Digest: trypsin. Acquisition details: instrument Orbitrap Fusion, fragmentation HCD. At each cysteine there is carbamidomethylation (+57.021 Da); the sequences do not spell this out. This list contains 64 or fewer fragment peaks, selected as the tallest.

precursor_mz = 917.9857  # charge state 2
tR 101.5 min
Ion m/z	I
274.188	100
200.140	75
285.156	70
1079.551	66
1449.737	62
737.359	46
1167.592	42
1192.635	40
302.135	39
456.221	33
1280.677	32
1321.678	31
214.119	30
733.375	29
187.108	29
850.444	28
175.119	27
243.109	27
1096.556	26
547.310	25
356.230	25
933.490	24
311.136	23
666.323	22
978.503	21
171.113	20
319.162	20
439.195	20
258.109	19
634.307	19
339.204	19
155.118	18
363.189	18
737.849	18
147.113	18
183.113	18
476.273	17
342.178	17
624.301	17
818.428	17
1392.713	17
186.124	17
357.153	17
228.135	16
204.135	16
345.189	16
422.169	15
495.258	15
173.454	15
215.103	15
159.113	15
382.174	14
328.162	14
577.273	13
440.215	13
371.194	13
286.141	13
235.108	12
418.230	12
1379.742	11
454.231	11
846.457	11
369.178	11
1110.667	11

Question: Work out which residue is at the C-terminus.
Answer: K = lysine.

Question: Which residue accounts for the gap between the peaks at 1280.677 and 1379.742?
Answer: Observed difference: 99.065. Matching residue: valine (V). Residue mass: 99.068.

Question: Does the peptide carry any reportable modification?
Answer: Nope.

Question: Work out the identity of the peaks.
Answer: 147.113: y(1), 363.189: y(3), 476.273: y(4), 547.310: y(5), 733.375: y(7), 846.457: y(8), 933.490: y(9), 1096.556: y(10), 1167.592: y(11), 1280.677: y(12), 1379.742: y(13), 214.119: b(2), 328.162: b(3), 456.221: b(4), 311.136: b(3)-NH3, 439.195: b(4)-NH3, 186.124: a(2), 258.109: int. GEA, 342.178: int. NQV, 357.153: int. NNQ, 371.194: int. LGEA

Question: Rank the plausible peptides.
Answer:
* VNNQVIAYSLGEALTDK, probability 99%
Probably co-isolated: LGNVGAEITQLAYNDVR (2+), giving 171.113: b(2), 175.119: y(1), 274.188: y(2), 285.156: b(3), 666.323: y(5), 737.359: y(6), 850.444: y(7), 978.503: y(8), 1079.551: y(9), 1192.635: y(10), 1321.678: y(11), 1392.713: y(12), 1449.737: y(13)